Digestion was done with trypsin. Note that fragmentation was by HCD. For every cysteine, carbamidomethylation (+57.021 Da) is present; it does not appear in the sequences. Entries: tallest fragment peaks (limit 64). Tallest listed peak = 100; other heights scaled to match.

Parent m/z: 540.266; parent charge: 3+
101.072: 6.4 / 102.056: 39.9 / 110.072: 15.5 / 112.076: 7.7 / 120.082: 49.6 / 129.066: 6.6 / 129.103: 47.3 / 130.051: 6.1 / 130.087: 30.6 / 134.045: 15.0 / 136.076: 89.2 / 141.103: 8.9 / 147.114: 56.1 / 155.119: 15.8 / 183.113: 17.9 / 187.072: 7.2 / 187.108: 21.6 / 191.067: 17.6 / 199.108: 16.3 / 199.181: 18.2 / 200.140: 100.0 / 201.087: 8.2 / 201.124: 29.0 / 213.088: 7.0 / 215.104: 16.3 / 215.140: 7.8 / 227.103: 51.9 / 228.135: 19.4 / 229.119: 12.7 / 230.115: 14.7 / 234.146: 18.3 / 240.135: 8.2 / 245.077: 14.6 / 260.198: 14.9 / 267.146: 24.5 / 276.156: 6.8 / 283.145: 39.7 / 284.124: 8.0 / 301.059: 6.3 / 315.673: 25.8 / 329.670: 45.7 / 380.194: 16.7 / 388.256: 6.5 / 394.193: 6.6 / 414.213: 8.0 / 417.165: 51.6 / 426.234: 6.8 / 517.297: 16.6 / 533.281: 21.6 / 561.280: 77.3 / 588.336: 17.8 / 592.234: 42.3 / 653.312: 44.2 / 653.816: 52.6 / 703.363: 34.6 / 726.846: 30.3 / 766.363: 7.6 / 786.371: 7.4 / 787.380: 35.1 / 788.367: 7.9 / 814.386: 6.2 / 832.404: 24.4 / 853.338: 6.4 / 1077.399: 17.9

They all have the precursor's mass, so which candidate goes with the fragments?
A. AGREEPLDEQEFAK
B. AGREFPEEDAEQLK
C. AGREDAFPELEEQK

Choose B, AGREFPEEDAEQLK.

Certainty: near certain, 99%
Fragment ions:
a2: 101.072
imm(E): 102.056
imm(F): 120.082
b2: 129.066
y1-H2O: 129.103
y1-NH3: 130.087
y1: 147.114
y2: 260.198
b6++: 329.670
y3: 388.256
b7++: 394.193
b4: 414.213
y4: 517.297
b5: 561.280
y5: 588.336
y6: 703.363
b7: 787.380
y7-H2O: 814.386
y7: 832.404